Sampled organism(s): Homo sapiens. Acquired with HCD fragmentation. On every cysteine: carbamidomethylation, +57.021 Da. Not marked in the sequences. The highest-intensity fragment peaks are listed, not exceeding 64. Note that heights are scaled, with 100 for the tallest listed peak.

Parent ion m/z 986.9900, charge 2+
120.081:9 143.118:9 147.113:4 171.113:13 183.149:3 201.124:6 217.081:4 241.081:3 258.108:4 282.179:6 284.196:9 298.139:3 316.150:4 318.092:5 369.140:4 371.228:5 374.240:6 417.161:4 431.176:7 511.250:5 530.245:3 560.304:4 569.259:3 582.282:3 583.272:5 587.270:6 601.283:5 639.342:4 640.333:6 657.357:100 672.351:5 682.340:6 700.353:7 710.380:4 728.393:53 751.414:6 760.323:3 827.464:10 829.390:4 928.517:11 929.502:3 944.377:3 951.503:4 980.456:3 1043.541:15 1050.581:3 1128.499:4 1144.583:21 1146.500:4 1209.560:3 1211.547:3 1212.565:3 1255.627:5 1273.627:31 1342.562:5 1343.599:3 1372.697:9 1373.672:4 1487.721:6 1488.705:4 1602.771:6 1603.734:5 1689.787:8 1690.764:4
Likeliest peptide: GILSDDVETDTVAPGENLK
Assignment confidence: very strong
Molecular formula: C83H137N21O34 | Monoisotopic mass: 1971.9637 Da | Error: +0.9 ppm | Explained intensity: 77% | Backbone bonds with an ion: 15 of 18 | Taxon: Homo sapiens | Measured neutral mass: 1971.965 Da | Residues whose order the peaks leave open: G1-I2, G15-E16, N17-L18
Marked peaks: y1 at 147.113, y3 at 374.240, y5 at 560.304, y6 at 657.357, y7 at 728.393, y8 at 827.464, y9 at 928.517, y10 at 1043.541, y11 at 1144.583, y12 at 1273.627, y13 at 1372.697, y14 at 1487.721, y16 at 1689.787, b2 at 171.113, b3 at 284.196, b4 at 371.228, b6 at 601.283, b7 at 700.353, b8 at 829.390, y6-H2O at 639.342, y6-NH3 at 640.333, y7-H2O at 710.380, y12-H2O at 1255.627, b6-H2O at 583.272, b7-H2O at 682.340, b11-H2O at 1128.499, a2 at 143.118, int LS at 201.124, int TD at 217.081, int LSD-H2O at 298.139, int LSD at 316.150, int SDD at 318.092, int SDDV at 417.161, int LSDD at 431.176, int PGENL at 511.250